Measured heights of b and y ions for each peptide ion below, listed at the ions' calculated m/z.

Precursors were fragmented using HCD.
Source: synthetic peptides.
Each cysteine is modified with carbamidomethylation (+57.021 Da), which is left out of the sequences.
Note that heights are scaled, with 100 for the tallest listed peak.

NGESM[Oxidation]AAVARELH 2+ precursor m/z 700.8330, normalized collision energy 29
156.077	100	y1+
172.072	19	b2+
269.161	16	y2+
301.114	26	b3+
388.146	7	b4+
398.203	3	y3+
433.746	2	y8++
502.235	2	b10++
507.263	5	y9++
535.182	4	b5+
550.779	29	y10++
554.305	11	y4+
566.756	9	b11++
606.219	3	b6+
615.301	9	y11++
623.298	4	b12++
625.342	42	y5+
643.812	16	y12++
677.256	5	b7+
724.410	33	y6+
776.324	4	b8+
795.447	36	y7+
866.484	36	y8+
1003.463	2	b10+
1013.520	13	y9+
1100.552	24	y10+
1132.505	11	b11+
1229.594	4	y11+
1245.589	38	b12+

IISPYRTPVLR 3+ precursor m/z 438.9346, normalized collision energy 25
175.119	1	y1+
227.175	7	b2+
501.298	13	y8++
544.814	100	y9++
601.356	23	y10++

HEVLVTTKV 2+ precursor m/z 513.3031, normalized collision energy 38
118.086	4	y1+
246.181	39	y2+
267.109	100	b2+
347.229	9	y3+
366.177	72	b3+
448.277	11	y4+
454.764	2	b8++
479.261	76	b4+
547.345	3	y5+
578.330	37	b5+
660.429	5	y6+
679.377	8	b6+
759.497	4	y7+
780.425	3	b7+
888.540	3	y8+

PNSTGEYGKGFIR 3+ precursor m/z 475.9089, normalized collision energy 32
175.119	26	y1+
212.103	28	b2+
288.203	7	y2+
299.135	8	b3+
310.698	8	y5++
339.208	10	y6++
400.183	1	b4+
420.740	35	y7++
435.271	10	y3+
457.204	2	b5+
485.261	6	y8++
492.293	100	y4+
513.772	49	y9++
564.296	39	y10++
586.247	10	b6+
607.812	69	y11++
620.388	19	y5+
664.833	60	y12++
677.409	69	y6+
840.473	47	y7+
969.515	12	y8+
1026.537	42	y9+
1127.584	15	y10+
1214.616	1	y11+

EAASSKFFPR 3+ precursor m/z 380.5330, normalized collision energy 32
136.589	2	y2++
175.119	17	y1+
201.087	2	b2+
272.172	42	y2+
347.705	15	y5++
391.221	12	y6++
419.240	38	y3+
434.737	27	y7++
470.256	15	y8++
505.775	2	y9++
566.309	100	y4+
694.404	15	y5+
781.436	11	y6+
868.468	4	y7+

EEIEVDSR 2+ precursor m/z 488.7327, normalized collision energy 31
175.119	5	y1+
259.092	27	b2+
262.151	76	y2+
359.690	2	y6++
377.178	38	y3+
476.246	58	y4+
501.219	2	b4+
600.288	2	b5+
605.289	100	y5+
718.373	56	y6+
847.416	4	y7+